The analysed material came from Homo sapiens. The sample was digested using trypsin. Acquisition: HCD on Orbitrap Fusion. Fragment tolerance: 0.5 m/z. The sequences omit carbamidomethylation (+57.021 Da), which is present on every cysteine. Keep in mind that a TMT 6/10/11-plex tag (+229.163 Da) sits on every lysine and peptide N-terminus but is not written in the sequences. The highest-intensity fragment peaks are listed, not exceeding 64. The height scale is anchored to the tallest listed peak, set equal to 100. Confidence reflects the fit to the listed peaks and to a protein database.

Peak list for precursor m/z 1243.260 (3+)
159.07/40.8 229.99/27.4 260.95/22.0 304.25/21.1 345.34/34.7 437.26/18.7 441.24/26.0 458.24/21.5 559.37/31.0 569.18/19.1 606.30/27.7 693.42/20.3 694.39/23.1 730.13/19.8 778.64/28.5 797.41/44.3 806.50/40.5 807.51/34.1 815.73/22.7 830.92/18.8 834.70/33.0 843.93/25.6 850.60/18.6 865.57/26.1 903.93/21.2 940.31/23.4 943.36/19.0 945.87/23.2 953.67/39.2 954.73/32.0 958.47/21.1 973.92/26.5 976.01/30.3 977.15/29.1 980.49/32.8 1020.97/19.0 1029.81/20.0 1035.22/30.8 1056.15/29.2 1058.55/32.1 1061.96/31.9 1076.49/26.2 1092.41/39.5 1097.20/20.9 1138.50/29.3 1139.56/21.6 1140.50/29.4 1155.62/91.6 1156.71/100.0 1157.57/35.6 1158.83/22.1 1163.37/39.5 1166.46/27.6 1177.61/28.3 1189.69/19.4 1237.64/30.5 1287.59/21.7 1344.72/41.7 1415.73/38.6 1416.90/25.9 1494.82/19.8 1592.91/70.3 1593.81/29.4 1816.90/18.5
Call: no reliable match
Neutral mass: 3726.758 Da